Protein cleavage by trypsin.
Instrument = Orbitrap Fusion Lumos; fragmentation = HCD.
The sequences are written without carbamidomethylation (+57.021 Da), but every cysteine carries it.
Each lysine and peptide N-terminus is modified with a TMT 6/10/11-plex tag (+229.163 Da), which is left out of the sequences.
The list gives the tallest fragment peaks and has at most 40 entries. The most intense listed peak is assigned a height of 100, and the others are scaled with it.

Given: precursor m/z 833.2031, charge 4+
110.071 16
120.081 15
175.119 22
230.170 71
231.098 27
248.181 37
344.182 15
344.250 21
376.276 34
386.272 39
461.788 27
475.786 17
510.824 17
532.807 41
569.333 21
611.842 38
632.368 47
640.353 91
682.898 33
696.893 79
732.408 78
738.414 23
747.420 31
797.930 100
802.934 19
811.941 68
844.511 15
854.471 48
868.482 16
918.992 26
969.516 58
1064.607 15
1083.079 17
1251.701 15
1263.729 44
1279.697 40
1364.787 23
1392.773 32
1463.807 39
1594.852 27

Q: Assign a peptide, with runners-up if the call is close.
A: RPPPSSVNTGGITEIMAEGGELEFVKR - 99%

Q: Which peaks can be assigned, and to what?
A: y1 175.119, y6^2 510.824, y9 1263.729, y9^2 632.368, y11 1463.807, y11^2 732.408, y12 1594.852, y12^2 797.930, y13^2 854.471, y14^2 918.992, y18^2 1083.079, b1 386.272, b7^2 475.786, b8 1064.607, b8^2 532.807, b10^2 611.842, b11 1279.697, b11^2 640.353, b12 1392.773, b12^2 696.893, b13^2 747.420, b14^2 811.941, b15^2 868.482, b17^2 969.516, b13-18^2 738.414, b14-18^2 802.934, a11 1251.701, a12 1364.787, int TE 231.098, int ITE 344.182, immonium F 120.081, cleaved tag 230.170

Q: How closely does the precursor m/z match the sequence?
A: Calc. m/z 833.2037, error -0.7 ppm.